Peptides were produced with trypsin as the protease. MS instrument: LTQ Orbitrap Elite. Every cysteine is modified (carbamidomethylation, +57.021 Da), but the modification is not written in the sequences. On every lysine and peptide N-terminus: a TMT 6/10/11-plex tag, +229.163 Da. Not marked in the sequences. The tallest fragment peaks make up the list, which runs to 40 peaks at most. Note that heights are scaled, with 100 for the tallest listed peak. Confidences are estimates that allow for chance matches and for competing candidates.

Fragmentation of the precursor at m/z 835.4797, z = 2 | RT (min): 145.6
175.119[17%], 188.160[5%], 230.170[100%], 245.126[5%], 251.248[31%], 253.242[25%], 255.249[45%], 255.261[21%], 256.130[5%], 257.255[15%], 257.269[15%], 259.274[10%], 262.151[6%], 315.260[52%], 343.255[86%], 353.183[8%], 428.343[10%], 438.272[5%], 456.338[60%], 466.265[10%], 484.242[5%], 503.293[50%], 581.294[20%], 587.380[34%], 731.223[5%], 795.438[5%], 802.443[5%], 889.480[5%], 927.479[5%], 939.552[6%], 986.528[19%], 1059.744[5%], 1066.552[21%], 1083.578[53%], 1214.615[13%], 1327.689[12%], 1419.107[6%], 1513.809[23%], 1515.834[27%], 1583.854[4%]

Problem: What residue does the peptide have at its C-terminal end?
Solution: Arginine, i.e. R.

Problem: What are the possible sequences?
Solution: IIMPPSALDQLSR
Confidence in the match: 0.99

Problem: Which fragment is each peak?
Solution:
y1	175.119
y2	262.151
y4	503.293
y7	802.443
y8	889.480
y9	986.528
y10	1083.578
y11	1214.615
b1	343.255
b2	456.338
b3	587.380
b7	939.552
y2-NH3	245.126
y10-NH3	1066.552
a1	315.260
a2	428.343
int PSA	256.130
int PPSA	353.183
int PPSAL	466.265
int PSALD	484.242
int PPSALD	581.294
whole tag	230.170

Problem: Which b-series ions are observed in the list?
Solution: b1, b2, b3 and b7.

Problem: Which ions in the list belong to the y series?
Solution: y1, y2, y4, y7, y8, y9, y10 and y11.

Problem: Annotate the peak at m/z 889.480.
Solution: The peak at m/z 889.480 belongs to y8, i.e. the last 8 residues (SALDQLSR), charge 1+.

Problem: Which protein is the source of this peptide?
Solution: Ubiquitin recognition factor in ER-associated degradation protein 1 (A0A3Q2GN52), residues 47 to 59 (shared; other genes: 1).